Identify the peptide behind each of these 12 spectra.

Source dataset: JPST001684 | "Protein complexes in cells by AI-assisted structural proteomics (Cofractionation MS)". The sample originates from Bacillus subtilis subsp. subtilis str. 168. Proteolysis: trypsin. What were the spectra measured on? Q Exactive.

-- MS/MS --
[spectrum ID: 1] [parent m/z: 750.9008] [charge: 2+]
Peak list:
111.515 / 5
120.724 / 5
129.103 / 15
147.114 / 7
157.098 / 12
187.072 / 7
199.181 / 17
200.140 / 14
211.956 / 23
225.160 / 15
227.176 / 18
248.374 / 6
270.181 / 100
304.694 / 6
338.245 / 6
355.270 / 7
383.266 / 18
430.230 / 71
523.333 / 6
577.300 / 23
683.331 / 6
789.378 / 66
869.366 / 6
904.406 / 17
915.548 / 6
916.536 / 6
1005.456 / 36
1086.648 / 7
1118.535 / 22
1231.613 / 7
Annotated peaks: 129.10 = a2, 147.11 = y1, 157.10 = b2, 187.07 = int(GE), 199.18 = int(II-28), 227.18 = int(II), 270.18 = b3, 355.27 = a4, 383.27 = b4, 430.23 = y4, 577.30 = y5, 789.38 = y7, 904.41 = y8, 1005.46 = y9, 1118.54 = y10, 1231.61 = y11
Best candidate: GVIILTDPDFPGEK
Probability: 99%
Could also be: none close
Explained intensity: 79%; Source protein: Ribonuclease M5 (rnmV, P37547); Taxon: Bacillus subtilis

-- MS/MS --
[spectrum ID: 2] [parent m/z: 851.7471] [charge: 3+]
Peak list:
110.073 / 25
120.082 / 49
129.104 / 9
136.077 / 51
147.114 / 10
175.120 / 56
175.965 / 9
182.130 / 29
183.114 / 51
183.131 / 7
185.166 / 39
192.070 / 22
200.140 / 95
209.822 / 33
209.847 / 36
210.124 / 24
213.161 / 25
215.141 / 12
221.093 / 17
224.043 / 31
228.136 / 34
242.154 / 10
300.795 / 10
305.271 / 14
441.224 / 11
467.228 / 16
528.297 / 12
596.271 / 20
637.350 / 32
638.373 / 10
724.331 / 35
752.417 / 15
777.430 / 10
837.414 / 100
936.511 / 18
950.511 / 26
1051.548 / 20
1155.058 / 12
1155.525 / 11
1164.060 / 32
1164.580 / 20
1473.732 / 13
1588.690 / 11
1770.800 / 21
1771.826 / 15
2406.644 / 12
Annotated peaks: 110.07 = imm. H, 120.08 = imm. F, 136.08 = imm. Y, 175.12 = y1, 200.14 = a2, 210.12 = b2-18, 215.14 = int(LT), 228.14 = b2, 242.15 = int(LQ), 467.23 = y3, 596.27 = y4, 724.33 = y5, 837.41 = y6, 1051.55 = y8
Best candidate: QVFLTGHPEYDTNTLLQEYER
Probability: 90%
Could also be: none close
Explained intensity: 47%; Source protein: Homoserine O-acetyltransferase (metAA, P54167); Taxon: Bacillus subtilis

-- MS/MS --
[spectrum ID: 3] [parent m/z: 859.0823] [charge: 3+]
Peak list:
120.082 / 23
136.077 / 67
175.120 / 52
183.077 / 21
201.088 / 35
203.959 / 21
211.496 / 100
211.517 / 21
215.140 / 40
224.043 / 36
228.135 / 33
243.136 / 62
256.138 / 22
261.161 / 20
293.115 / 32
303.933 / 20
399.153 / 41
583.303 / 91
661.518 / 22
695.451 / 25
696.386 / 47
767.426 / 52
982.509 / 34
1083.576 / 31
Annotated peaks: 120.08 = imm. F, 136.08 = imm. Y, 175.12 = y1, 183.08 = int(EA-18), 201.09 = int(EA), 215.14 = a2, 228.14 = int(LN), 243.14 = b2, 293.12 = int(YE), 583.30 = y5, 696.39 = y6, 767.43 = y7, 982.51 = y9, 1083.58 = y10
Best candidate: LELNDSSLQYEAETSQALGFGFR
Probability: 90%
Could also be: none close
Explained intensity: 65%; Source protein: Elongation factor 4 (lepA, P37949); Taxon: Bacillus subtilis

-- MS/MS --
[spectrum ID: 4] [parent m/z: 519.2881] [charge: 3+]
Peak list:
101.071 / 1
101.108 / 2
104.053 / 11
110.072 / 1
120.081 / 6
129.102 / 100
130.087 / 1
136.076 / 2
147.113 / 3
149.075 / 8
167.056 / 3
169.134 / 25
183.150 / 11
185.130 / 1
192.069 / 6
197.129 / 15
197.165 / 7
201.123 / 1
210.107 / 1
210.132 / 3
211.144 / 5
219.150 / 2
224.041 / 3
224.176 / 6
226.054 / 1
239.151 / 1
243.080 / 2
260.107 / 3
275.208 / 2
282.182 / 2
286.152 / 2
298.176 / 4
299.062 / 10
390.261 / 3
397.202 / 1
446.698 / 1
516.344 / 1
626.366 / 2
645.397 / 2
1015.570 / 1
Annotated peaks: 101.07 = imm. Q, 101.11 = imm. K, 104.05 = imm. M, 129.10 = y1-18, 130.09 = y1-17, 147.11 = y1, 243.08 = b2-17, 260.11 = b2, 275.21 = y2, 516.34 = y4, 645.40 = y5, 1015.57 = y9
Best candidate: MQPLADAAIELQKK
Probability: 90%
Could also be: none close
Explained intensity: 49%; Source protein: Valine--tRNA ligase (valS, Q05873); Taxon: Bacillus subtilis

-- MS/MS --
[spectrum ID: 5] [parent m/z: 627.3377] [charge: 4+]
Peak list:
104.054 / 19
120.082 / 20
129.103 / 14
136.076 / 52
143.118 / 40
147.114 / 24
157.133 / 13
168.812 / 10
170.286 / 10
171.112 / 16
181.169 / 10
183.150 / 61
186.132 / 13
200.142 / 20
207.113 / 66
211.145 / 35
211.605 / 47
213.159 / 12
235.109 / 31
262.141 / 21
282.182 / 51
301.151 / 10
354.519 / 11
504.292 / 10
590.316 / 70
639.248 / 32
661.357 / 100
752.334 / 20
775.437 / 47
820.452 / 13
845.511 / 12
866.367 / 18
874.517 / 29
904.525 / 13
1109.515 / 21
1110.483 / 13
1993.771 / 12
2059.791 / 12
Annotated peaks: 104.05 = imm. M, 129.10 = y1-18, 136.08 = imm. Y, 147.11 = y1, 639.25 = y5, 752.33 = y6, 866.37 = y7, 904.53 = b9, 1109.52 = y10
Best candidate: YSVLTAVGLLPIAVSGVNIDDMMK
Probability: 90%
Could also be: none close
Explained intensity: 21%; Source protein: Glucose-6-phosphate isomerase (pgi, P80860); Taxon: Bacillus subtilis

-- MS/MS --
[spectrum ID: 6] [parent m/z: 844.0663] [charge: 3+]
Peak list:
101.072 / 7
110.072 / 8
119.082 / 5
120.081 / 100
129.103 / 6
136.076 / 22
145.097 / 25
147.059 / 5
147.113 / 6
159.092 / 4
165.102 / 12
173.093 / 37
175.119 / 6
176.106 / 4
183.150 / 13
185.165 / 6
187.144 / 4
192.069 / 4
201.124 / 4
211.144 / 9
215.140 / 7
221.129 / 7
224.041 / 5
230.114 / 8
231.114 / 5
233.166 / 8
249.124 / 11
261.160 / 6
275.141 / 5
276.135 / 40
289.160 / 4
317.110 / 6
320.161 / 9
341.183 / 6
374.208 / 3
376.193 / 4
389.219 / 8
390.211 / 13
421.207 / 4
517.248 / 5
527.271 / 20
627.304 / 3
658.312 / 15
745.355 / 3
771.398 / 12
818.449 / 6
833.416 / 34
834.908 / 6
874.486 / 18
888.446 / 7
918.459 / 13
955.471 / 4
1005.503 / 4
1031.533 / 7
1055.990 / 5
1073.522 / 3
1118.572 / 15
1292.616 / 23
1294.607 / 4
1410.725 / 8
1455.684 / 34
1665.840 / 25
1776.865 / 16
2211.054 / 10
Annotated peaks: 101.07 = imm. Q, 110.07 = imm. H, 120.08 = imm. F, 136.08 = imm. Y, 145.10 = a2, 173.09 = b2, 175.12 = y1, 183.15 = int(PI-28), 201.12 = int(SL), 211.14 = int(PI), 221.13 = int(FT-28), 231.11 = int(FT-18), 233.17 = int(LF-28), 249.12 = int(FT), 261.16 = int(LF), 289.16 = y2, 317.11 = int(SND), 320.16 = b3, 374.21 = int(PIY), 390.21 = y3, 421.21 = b4, 527.27 = y4, 658.31 = y5, 771.40 = y6, 833.42 = y13(2+), 888.45 = y14-18(2+), 918.46 = y7, 1031.53 = y8, 1118.57 = y9, 1292.62 = y10, 1455.68 = y11, 1665.84 = y13, 1776.87 = y14-17, 2211.05 = y18
Best candidate: TAFTSNDQPIYC[+71.0371]SLFLMHTNR
Probability: 90%
Could also be: none close
Source protein: Uncharacterized HTH-type transcriptional regulator YurK (yurK, O32152); Taxon: Bacillus subtilis

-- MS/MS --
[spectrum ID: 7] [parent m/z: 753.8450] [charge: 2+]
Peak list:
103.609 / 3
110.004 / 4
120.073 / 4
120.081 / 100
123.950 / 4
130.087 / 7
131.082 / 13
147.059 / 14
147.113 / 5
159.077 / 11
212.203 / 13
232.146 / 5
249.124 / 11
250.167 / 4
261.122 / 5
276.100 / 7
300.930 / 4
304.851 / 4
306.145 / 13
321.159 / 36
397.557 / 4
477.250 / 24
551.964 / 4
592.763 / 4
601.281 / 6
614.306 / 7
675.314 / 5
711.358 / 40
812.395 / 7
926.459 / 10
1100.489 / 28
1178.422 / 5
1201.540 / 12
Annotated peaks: 120.08 = imm. F, 130.09 = y1-17, 131.08 = a2, 147.11 = y1, 159.08 = b2, 249.12 = int(FT), 276.10 = int(TC[+71.0371]), 306.15 = b3, 321.16 = y2, 477.25 = y4, 592.76 = y10-17(2+), 601.28 = y10(2+), 614.31 = y5, 711.36 = y6, 812.40 = y7, 926.46 = y8, 1100.49 = y9, 1201.54 = y10
Best candidate: SAFTC[+71.0371]NTPHGVC[+71.0371]K
Probability: 90%
Could also be: none close
Source protein: DNA-directed RNA polymerase subunit beta' (rpoC, P37871); Taxon: Bacillus subtilis

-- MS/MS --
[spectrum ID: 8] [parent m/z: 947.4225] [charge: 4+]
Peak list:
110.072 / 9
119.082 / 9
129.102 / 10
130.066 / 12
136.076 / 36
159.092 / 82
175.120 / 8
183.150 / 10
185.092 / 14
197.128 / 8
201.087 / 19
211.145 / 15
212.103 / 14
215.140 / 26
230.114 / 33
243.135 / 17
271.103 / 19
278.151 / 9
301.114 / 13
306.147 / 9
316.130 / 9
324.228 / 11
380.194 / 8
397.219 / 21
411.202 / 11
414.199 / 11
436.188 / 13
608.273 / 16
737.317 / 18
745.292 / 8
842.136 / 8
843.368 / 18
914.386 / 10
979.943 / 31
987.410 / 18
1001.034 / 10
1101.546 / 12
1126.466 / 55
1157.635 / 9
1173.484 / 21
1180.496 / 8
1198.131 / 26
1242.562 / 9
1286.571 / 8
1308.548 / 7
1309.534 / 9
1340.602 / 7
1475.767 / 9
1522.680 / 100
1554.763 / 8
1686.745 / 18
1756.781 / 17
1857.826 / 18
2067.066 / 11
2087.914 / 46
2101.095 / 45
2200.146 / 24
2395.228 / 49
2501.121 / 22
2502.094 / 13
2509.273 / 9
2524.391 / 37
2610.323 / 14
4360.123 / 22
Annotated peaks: 110.07 = imm. H, 136.08 = imm. Y, 159.09 = imm. W, 212.10 = int(PN), 215.14 = a2, 243.14 = b2, 271.10 = y2, 301.11 = int(GDQ), 316.13 = int(WE), 397.22 = int(PNGK), 411.20 = b3-18, 414.20 = int(IGDQ), 843.37 = y15(2+), 914.39 = y8, 979.94 = y18(2+), 987.41 = b8, 1126.47 = y10, 1173.48 = b9, 1286.57 = b10, 1522.68 = y14, 1756.78 = y16, 1857.83 = y17, 2087.91 = y19, 2501.12 = y23
Best candidate: EIWEDGEQWIGDQLETTAYPNGKPDLSEGEQHD
Probability: 90%
Could also be: none close
Explained intensity: 51%; Source protein: Molybdopterin synthase catalytic subunit (moaE, O31705); Taxon: Bacillus subtilis

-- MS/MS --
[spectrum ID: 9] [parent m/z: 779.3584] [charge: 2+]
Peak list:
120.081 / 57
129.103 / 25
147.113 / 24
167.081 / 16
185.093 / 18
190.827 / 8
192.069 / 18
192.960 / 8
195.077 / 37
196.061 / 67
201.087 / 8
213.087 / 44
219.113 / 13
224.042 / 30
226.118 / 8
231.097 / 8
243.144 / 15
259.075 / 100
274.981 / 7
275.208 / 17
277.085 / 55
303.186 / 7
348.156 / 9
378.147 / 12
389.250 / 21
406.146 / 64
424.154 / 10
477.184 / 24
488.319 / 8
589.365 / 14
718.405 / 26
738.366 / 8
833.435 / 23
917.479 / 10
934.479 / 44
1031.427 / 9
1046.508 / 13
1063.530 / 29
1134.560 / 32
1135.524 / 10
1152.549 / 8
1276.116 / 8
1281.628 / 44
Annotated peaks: 120.08 = imm. F, 129.10 = y1-18, 147.11 = y1, 201.09 = int(AE), 213.09 = b2-64, 219.11 = int(FA), 231.10 = int(ET), 243.14 = int(NK), 259.08 = b2-18, 275.21 = y2, 277.09 = b2, 348.16 = int(FAE), 389.25 = y3, 406.15 = b3-18, 424.15 = b3, 477.18 = b4-18, 488.32 = y4, 589.37 = y5, 718.41 = y6, 833.44 = y7, 934.48 = y8, 1046.51 = y9-17, 1063.53 = y9, 1134.56 = y10, 1281.63 = y11
Best candidate: EM(ox)FAETDETVNKK
Probability: 99%
Could also be: none close
Explained intensity: 72%; Source protein: Triosephosphate isomerase (tpiA, P27876); Taxon: Bacillus subtilis

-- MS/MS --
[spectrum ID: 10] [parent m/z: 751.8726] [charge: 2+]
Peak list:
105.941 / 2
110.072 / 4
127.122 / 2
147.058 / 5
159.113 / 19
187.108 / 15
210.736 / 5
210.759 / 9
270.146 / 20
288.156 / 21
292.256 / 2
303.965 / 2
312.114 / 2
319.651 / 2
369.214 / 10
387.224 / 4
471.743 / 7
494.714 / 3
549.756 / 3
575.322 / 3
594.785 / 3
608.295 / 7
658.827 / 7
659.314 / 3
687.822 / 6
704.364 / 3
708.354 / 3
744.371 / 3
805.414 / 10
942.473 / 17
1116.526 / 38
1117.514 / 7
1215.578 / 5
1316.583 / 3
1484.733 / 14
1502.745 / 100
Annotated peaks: 110.07 = imm. H, 159.11 = a2, 187.11 = b2, 270.15 = b3-18, 288.16 = b3, 312.11 = int(C[+71.0371]H), 369.21 = b4-18, 387.22 = b4, 471.74 = y8(2+), 549.76 = y9-18(2+), 575.32 = y5, 608.30 = y10(2+), 658.83 = y11(2+), 704.36 = y6, 708.35 = y12(2+), 805.41 = y7, 942.47 = y8, 1116.53 = y9, 1215.58 = y10, 1502.75 = precursor
Best candidate: SVTVC[+71.0371]HTESGQRK
Probability: 90%
Could also be: none close
Source protein: Ferredoxin--NADP reductase 1 (ycgT, O31475); Taxon: Bacillus subtilis

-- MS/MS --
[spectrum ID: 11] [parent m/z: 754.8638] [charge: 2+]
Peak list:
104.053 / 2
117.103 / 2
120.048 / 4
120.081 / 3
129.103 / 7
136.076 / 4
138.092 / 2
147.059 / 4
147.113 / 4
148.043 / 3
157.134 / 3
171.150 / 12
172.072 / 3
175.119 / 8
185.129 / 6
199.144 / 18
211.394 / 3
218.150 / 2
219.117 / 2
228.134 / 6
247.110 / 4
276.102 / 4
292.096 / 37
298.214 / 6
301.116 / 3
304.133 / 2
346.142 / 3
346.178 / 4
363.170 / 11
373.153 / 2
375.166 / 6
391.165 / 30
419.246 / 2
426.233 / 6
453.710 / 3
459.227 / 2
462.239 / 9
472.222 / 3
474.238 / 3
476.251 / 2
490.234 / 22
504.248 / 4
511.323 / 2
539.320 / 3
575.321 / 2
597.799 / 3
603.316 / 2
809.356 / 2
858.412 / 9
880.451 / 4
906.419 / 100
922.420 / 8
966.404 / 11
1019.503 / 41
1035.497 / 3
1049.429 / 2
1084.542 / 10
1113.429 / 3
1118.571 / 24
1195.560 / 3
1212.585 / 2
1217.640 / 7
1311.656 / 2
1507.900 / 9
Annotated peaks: 104.05 = imm. M, 171.15 = int(VV-28), 175.12 = y1, 199.14 = int(VV), 219.12 = int(M[+15.9949]V-28), 247.11 = int(M[+15.9949]V), 292.10 = b3, 304.13 = int(GM[+15.9949]V), 346.18 = int(M[+15.9949]VV), 363.17 = a4, 373.15 = b4-18, 391.17 = b4, 419.25 = y3, 426.23 = b5-64, 453.71 = y7(2+), 462.24 = a5, 472.22 = b5-18, 490.23 = b5, 539.32 = b6-64, 575.32 = a6, 603.32 = b6, 906.42 = y7, 1019.50 = y8, 1118.57 = y9, 1217.64 = y10
Best candidate: SGM[+15.9949]VVIPC[+71.0371]SEMLR
Probability: 90%
Could also be: none close
Source protein: Uncharacterized acyl--CoA ligase YtcI (ytcI, C0SPB0); Taxon: Bacillus subtilis

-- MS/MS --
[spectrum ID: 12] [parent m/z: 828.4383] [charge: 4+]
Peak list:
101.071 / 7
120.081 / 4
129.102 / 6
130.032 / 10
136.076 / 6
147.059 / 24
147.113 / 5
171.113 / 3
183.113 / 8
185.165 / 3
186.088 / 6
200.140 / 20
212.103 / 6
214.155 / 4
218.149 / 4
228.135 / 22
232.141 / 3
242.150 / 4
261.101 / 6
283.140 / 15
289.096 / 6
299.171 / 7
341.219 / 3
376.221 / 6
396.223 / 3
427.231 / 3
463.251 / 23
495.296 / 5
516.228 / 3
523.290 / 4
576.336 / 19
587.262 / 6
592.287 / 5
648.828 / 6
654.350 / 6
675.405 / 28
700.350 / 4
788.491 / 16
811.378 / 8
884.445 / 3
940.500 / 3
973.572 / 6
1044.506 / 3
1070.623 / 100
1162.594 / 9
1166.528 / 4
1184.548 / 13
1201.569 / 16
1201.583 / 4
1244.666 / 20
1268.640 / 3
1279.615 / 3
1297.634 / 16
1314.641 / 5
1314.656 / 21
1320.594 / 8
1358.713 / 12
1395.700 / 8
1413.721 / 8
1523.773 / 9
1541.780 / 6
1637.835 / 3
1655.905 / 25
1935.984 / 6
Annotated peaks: 101.07 = a1, 129.10 = y1-18, 147.11 = y1, 186.09 = int(AN), 200.14 = a2, 214.16 = int(QL-28), 218.15 = y2, 228.14 = b2, 242.15 = int(QL), 261.10 = int(NC[+71.0371]-28), 283.14 = int(PGQ), 289.10 = int(NC[+71.0371]), 299.17 = int(LAN), 341.22 = int(LVQ), 376.22 = y4, 396.22 = int(PGQI), 427.23 = int(QLAN), 463.25 = y5, 495.30 = int(PGQIV), 516.23 = int(NLNC[+71.0371]), 576.34 = y6, 592.29 = b11-18(2+), 648.83 = b12-18(2+), 654.35 = b6-17, 675.41 = y7, 788.49 = y8, 884.45 = b8-17, 940.50 = y18-18(2+), 973.57 = y10, 1070.62 = y11, 1184.55 = b11-17, 1201.57 = b11, 1244.67 = y12, 1297.63 = b12-17, 1314.66 = b12, 1358.71 = y13, 1395.70 = b13-18, 1413.72 = b13, 1523.77 = b14-18, 1541.78 = b14, 1637.84 = b15-17
Best candidate: QVTDKVTEEGNLVQLANLNC[+71.0371]PGQIVISGTAK
Probability: 90%
Could also be: none close
Source protein: Malonyl CoA-acyl carrier protein transacylase (fabD, P71019); Taxon: Bacillus subtilis